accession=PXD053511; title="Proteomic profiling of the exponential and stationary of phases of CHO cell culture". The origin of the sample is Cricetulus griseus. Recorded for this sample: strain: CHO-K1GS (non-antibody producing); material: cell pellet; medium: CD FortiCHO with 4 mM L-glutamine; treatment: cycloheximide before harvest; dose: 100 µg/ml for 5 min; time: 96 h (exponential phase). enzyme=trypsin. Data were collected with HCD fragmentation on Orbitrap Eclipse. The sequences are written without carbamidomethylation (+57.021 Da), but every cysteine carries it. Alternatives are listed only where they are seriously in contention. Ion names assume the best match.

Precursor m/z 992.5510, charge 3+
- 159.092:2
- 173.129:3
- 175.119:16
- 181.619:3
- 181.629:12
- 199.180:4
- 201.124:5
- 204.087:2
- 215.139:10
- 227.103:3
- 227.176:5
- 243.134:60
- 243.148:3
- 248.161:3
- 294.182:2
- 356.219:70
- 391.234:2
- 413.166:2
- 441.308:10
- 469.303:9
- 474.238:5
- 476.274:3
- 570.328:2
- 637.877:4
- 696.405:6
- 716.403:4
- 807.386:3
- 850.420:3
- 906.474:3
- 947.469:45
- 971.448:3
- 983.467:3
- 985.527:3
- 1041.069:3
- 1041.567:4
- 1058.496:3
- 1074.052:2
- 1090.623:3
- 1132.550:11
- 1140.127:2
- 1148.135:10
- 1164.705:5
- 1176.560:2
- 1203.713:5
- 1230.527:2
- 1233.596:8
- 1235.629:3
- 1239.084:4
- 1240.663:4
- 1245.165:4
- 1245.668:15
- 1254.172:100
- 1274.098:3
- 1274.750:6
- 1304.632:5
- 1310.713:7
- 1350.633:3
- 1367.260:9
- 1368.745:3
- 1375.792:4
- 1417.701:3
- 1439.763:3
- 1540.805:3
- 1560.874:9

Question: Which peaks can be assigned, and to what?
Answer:
  248.16 y2
  476.27 y4
  850.42 y8
  947.47 y9
  474.24 y9²⁺
  1132.55 y11
  1233.60 y12
  1304.63 y13
  906.47 y18²⁺
  1041.07 y20²⁺
  1148.14 y22²⁺
  1254.17 y24²⁺
  1310.71 y25²⁺
  1367.26 y26²⁺
  243.13 b2
  356.22 b3
  469.30 b4
  1164.71 b10
  1058.50 y10-NH3
  1245.17 y24-H2O²⁺
  1245.67 y24-NH3²⁺
  215.14 a2
  441.31 a4
  199.18 int LL-CO
  227.18 int LL
  696.41 int PDTLLR
  1041.57 y20²⁺ isotope

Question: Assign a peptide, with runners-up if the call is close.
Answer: LELLPDTLLRPSPLLATGQPSGTEDLTK - high, 99%

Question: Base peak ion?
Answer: Ion y24²⁺ is the peak at m/z 1254.172: the last 24 residues (PDTLLRPSPLLATGQPSGTEDLTK), charge 2+.

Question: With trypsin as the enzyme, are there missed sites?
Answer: None.